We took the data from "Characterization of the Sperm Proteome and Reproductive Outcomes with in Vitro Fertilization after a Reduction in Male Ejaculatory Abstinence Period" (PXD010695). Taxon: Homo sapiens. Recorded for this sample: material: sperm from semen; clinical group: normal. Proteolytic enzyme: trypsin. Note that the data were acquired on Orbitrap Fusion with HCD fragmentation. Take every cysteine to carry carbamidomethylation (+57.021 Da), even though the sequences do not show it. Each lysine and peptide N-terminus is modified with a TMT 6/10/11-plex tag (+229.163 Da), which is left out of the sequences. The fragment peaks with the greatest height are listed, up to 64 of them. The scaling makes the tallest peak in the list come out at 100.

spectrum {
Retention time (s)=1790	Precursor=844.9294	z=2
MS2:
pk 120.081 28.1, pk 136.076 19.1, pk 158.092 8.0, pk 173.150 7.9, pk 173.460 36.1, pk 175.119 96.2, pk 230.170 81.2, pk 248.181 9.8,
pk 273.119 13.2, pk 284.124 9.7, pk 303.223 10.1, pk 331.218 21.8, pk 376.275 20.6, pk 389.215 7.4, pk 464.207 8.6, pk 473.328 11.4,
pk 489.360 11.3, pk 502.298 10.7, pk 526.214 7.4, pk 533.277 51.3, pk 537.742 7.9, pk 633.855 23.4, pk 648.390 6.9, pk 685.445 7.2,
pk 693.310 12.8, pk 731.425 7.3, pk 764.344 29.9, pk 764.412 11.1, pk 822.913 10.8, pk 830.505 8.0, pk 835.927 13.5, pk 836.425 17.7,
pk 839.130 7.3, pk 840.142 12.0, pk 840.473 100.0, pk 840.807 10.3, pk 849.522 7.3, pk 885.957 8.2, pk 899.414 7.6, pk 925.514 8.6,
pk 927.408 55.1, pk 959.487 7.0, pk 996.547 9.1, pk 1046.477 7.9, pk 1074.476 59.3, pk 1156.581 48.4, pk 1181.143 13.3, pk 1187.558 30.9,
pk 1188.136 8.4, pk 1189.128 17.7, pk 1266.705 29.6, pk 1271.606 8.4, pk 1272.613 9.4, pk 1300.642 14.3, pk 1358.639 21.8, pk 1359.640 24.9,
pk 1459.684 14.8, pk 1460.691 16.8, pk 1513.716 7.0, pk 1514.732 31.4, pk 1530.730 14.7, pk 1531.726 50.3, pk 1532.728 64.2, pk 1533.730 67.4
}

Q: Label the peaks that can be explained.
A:
y1 175.12
y3 389.22
y4 502.30
y7 925.51
y8 996.55
y9 1156.58
y10 1271.61
y11 1358.64
b1 331.22
b3 533.28
b4 693.31
b5 764.34
b6 927.41
b7 1074.48
b8 1187.56
b9 1300.64
b11 1514.73
y1-17 158.09
y2-17 273.12
a1 303.22
a6 899.41
a7 1046.48
precursor-18^2 835.93
immonium F 120.08
immonium Y 136.08
whole tag 230.17
precursor-18^2 isotope 836.43
y10 isotope 1272.61
y11 isotope 1359.64

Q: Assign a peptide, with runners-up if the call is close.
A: TSDCAYFILVDR
Posterior probability: 99%

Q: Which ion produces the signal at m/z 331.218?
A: m/z 331.218 is identified as b1, representing the first residue (T), charge 1+.

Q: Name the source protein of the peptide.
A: Sphingomyelin phosphodiesterase 4 (SMPD4, Q9NXE4), residues 218 to 229.

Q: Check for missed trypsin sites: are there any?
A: Count: 0.

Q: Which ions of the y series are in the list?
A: y1, y3, y4, y7, y8, y9, y10 and y11.